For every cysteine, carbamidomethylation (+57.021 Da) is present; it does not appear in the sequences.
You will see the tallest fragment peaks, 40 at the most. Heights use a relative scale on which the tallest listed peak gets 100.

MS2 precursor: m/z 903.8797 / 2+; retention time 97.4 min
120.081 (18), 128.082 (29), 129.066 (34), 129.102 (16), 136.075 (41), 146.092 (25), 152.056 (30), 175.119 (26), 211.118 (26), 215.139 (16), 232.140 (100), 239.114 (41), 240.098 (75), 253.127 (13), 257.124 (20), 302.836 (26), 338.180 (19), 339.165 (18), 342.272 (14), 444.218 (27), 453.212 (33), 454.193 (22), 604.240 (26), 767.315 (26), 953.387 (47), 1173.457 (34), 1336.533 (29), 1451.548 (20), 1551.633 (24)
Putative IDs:
#1 QQVDYGYWYCPDGR - firm
Modified residues: only the fixed ones
Chemical formula: C81H107N21O25S
Mass error: -1.1 ppm
From protein: Elongation factor P hydroxylase (PMI1800, B4EZG7)
Protein's organism: Proteus mirabilis
Neutral mass: 1805.745 Da
Residues whose order the peaks leave open: G6-Y7, P11-D12
Assignments: 136.075 = Imm-Y | 175.119 = y1+ | 232.140 = y2+ | 239.114 = b2-H2O+ | 240.098 = b2-NH3+ | 257.124 = b2+ | 338.180 = b3-H2O+ | 339.165 = b3-NH3+ | 444.218 = y4+ | 453.212 = b4-H2O+ | 454.193 = b4-NH3+ | 604.240 = y5+ | 767.315 = y6+ | 953.387 = y7+ | 1173.457 = y9+ | 1336.533 = y10+ | 1451.548 = y11+

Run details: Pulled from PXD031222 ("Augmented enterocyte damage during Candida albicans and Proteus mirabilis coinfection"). Species listed for the study: Candida albicans and Proteus mirabilis HI4320. Conditions of this sample: strain: HI4320; medium: KBM cell culture medium; treatment: none (unconditioned medium); time: 5 h. Proteins were cut into peptides with trypsin. The mass spectrometer was Q Exactive HF.